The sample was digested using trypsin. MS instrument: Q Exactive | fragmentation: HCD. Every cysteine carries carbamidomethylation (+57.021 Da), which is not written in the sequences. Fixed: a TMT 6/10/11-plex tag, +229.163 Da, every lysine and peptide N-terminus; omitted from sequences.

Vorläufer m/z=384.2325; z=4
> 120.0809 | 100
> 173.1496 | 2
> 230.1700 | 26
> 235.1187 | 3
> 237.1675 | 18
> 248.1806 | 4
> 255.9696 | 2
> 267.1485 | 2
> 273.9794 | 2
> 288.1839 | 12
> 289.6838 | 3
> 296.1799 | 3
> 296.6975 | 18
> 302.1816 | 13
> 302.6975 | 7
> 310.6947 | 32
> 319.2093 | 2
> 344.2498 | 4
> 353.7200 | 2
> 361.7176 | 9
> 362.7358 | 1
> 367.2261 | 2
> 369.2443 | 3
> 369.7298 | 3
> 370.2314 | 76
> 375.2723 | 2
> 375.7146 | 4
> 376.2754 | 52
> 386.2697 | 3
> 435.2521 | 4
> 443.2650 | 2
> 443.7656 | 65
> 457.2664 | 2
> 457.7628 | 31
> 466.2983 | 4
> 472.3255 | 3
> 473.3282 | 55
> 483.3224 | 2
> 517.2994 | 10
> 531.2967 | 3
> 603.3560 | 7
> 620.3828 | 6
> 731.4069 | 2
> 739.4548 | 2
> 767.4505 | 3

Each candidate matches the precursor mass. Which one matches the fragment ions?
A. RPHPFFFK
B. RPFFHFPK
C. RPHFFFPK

Option C. Matched fragment ions of the b and y series: 6 for A, 8 for B and 10 for C.

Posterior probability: 0.99
Annotation: {"immonium F": 120.0809, "y2": 473.3282, "y1": 376.2754, "b3(2+)": 310.6947, "b5(2+)": 457.7628, "whole tag": 230.1700, "y2(2+)": 237.1675, "b3-NH3(2+)": 302.1816, "b3-NH3": 603.3560, "b3": 620.3828, "b4-NH3(2+)": 375.7146, "b2-NH3": 466.2983, "b6(2+)": 531.2967, "b4": 767.4505, "b1": 386.2697, "internal-PH": 235.1187, "b2": 483.3224, "a4": 739.4548}